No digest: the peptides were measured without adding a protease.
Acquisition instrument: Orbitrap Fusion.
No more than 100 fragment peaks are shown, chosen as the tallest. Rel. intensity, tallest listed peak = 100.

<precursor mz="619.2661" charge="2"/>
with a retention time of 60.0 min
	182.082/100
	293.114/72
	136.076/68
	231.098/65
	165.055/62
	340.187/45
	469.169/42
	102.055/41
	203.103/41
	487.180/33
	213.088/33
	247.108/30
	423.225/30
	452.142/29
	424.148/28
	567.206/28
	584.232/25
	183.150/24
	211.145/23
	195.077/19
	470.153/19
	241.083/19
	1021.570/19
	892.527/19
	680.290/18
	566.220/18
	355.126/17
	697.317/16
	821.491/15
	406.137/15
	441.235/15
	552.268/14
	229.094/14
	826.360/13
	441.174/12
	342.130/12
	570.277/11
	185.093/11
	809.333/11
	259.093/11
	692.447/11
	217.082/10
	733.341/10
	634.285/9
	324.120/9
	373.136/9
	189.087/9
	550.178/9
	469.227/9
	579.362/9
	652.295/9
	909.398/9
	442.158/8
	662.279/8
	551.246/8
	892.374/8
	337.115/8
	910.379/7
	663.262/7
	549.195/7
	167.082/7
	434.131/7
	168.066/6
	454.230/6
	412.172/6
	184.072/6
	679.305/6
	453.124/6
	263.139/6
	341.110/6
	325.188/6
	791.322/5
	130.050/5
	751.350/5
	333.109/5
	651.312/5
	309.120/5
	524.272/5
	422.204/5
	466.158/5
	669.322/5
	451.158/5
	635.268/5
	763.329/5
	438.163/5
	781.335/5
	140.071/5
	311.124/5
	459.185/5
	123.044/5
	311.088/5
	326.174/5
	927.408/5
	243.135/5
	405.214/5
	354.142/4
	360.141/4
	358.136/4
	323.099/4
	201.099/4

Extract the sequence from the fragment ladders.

The 2+ precursor at m/z 619.2661 corresponds to a neutral mass of 1236.518 Da.

y series, reading in from the C-terminus, initial value water plus a proton (19.018):
y1 182.082: +163.064 = Y
y2 311.124: +129.042 = E
y3 412.172: +101.048 = T
y 751.350: +339.178 = a stretch that the mass alone does not identify
Going from the last y ion to the whole peptide (MH+): 486.17 = a stretch that the mass alone does not identify

b series | from N-terminus | start H+ (1.007):
b2 259.093: +258.086 = a mass that would fit E + E
b3 373.136: +114.043 = N
b4 487.180: +114.044 = N
b5 584.232: +97.052 = P
b6 697.317: +113.085 = L/I
b7 826.360: +129.043 = E
b8 927.408: +101.048 = T
From the last b ion to the whole peptide (MH+ - H2O): 292.11 = a gap that could be E + Y

The steps fix [258.086]NNPLETEY, where a mass stands for residues that they leave open. L = Leu or Ile.

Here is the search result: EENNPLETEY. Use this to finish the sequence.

258.086 Da is EE, whose residues add up to 258.085.
The peptide's calculated mass is 1236.515 Da.

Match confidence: secure
Peak labels:
  102.055 a(1)
  136.076 Y immonium
  182.082 y(1)
  183.150 internal PL-CO
  201.099 internal NN-CO
  211.145 internal PL
  229.094 internal NN
  231.098 a(2)
  241.083 b(2)-H2O
  243.135 internal LE
  259.093 b(2)
  293.114 y(2)-H2O
  311.124 y(2)
  325.188 internal NPL
  340.187 internal PLE
  342.130 internal ETE-H2O
  355.126 b(3)-H2O
  358.136 internal ENN
  360.141 internal ETE
  373.136 b(3)
  412.172 y(3)
  441.235 internal PLET
  454.230 internal NPLE
  459.185 a(4)
  469.169 b(4)-H2O
  470.153 b(4)-NH3
  487.180 b(4)
  566.220 b(5)-H2O
  567.206 b(5)-NH3
  570.277 internal PLETE
  584.232 b(5)
  669.322 a(6)
  679.305 b(6)-H2O
  680.290 b(6)-NH3
  697.317 b(6)
  733.341 y(6)-H2O
  751.350 y(6)
  809.333 b(7)-NH3
  826.360 b(7)
  909.398 b(8)-H2O
  910.379 b(8)-NH3
  927.408 b(8)
Probable co-eluting peptide: SEEAEIIRKY (2+), giving b(2) 217.082, y(4) 579.362, y(5) 692.447, y(6) 821.491, y(7) 892.527, y(8) 1021.570